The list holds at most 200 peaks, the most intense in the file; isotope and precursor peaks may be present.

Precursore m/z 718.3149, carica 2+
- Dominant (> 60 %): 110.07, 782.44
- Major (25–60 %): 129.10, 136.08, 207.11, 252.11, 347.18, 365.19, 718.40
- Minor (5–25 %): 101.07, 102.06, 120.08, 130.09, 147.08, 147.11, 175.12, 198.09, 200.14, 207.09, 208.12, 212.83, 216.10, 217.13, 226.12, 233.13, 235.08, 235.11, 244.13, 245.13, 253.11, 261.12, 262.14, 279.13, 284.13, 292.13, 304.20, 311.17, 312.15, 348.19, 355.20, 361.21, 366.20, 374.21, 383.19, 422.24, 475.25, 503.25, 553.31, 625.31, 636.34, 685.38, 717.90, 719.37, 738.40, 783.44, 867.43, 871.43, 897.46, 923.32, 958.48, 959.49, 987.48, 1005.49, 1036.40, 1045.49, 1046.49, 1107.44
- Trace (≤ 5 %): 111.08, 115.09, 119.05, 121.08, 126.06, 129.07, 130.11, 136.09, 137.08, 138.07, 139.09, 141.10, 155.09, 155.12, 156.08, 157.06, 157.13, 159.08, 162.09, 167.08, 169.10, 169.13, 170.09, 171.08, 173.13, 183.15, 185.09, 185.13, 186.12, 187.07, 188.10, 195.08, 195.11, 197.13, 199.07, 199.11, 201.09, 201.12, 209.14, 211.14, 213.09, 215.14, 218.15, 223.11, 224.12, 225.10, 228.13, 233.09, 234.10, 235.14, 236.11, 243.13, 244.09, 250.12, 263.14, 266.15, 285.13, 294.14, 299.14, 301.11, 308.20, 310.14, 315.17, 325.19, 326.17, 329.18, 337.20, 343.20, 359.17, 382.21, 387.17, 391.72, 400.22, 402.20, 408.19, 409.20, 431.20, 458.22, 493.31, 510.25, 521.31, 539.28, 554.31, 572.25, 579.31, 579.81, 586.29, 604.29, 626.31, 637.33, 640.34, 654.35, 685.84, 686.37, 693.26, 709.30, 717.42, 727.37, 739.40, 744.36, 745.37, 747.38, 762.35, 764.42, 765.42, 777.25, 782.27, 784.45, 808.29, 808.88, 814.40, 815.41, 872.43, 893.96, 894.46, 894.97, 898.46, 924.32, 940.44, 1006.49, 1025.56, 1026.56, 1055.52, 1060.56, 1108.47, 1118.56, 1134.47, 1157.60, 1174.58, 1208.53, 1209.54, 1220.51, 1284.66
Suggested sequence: QSIAIDDC[Carboxymethyl]TFHQ
Certainty: good
Formula: C60H90N16O23S
Monoisotopic mass: 1434.6085 Da
Explained intensity: 18%
Cleavages seen: 9 of 11
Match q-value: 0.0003
Observed mass: 1434.615 Da
Order not shown by the fragments: Q1-S2, C8-T9
Assigned peaks: y1+ at 147.08; y2+ at 284.13; y3+ at 431.20; y5+ at 693.26; y6+ at 808.29; y7+ at 923.32; y8+ at 1036.40; y9+ at 1107.44; b2+ at 216.10; b3+ at 329.18; b4+ at 400.22; y1-H2O+ at 129.07; b2-H2O+ at 198.09; b2-NH3+ at 199.07; b3-H2O+ at 311.17; b3-NH3+ at 312.15; b4-H2O+ at 382.21; b4-NH3+ at 383.19; b10-H2O+ at 1134.47; a1+ at 101.07; a2+ at 188.10; precursor-H2O++ at 709.30; H immonium at 110.07; F immonium at 120.08; H immonium isotope at 111.08; F immonium isotope at 121.08; y2+ isotope at 285.13; y7+ isotope at 924.32

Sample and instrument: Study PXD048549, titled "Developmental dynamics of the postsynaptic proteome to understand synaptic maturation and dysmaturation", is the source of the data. Organisms in this study: Callithrix jacchus and Mus musculus. The proteins were cleaved with trypsin. Which instrument and fragmentation? Q Exactive HF-X and HCD.